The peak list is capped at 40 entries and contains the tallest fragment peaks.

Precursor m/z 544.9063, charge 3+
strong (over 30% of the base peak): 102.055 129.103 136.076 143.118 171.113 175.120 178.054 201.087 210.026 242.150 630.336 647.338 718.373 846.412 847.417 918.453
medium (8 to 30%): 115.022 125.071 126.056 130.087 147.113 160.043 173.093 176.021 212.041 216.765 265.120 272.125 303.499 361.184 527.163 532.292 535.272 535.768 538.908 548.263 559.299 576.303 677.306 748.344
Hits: {"GGGFHYHEAEQMNR": 0.90}
PTMs: none
Molecular formula: C69H97N23O22S
Theoretical neutral mass: 1631.6899 Da
Mass error: +4.4 ppm
Protein: UbiD family decarboxylase (KB449_04795, A0ABT6TBS2)
Residues: 192-205
Neutral mass: 1631.697 Da
Peak identities:
102.055  imm(E)
136.076  imm(Y)
175.120  y1
538.908  precursor-H2O+++
548.263  y4
677.306  y5
748.344  y6

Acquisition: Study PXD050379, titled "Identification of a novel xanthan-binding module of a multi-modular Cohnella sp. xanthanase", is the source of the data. Derived from Cohnella sp. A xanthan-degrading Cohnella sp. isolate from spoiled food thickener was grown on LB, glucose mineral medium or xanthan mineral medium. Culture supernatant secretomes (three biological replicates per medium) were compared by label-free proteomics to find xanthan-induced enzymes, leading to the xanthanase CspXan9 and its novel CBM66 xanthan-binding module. Sample conditions: strain: 56 VKM B-36720; genome: JAZDQE000000000; material: culture supernatant (secretome); extract: in-gel tryptic digest. Protein digestion was performed with trypsin. The mass spectrometer used was Q Exactive HF, with HCD as the fragmentation method.